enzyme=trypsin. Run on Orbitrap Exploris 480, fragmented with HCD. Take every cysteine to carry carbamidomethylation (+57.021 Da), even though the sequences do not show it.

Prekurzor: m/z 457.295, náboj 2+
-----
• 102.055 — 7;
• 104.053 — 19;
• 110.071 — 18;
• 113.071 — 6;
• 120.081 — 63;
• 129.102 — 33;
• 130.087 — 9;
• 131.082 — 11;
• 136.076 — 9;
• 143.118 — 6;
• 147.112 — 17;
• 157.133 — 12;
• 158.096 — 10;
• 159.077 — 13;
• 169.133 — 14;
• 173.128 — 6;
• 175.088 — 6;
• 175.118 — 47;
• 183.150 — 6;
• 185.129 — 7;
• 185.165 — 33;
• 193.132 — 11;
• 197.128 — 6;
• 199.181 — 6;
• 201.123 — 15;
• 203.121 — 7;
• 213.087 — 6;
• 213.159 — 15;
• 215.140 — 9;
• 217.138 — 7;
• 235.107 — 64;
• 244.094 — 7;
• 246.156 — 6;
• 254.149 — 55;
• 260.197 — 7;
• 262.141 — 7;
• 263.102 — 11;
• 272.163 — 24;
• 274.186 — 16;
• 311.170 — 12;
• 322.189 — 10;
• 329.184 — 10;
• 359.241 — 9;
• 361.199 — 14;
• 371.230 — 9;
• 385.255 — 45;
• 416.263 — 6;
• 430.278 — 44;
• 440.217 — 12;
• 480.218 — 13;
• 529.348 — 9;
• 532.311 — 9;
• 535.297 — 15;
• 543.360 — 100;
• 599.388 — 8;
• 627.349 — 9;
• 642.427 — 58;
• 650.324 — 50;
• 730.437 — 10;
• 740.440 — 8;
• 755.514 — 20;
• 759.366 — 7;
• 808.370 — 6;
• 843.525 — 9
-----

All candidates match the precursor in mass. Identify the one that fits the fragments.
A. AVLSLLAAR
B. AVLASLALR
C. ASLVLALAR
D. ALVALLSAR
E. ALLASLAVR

C. Matches (b and y ions) = 5 for A, 2 for B, 10 for C, 3 for D and 3 for E.

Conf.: 99%
Explained peaks: 543.360 is y5; 642.427 is y6; 254.149 is b3-H2O; 175.118 is y1; 430.278 is y4; 272.163 is b3; 755.514 is y7; 159.077 is b2; 131.082 is a2; 359.241 is y3; 371.230 is b4; 246.156 is y2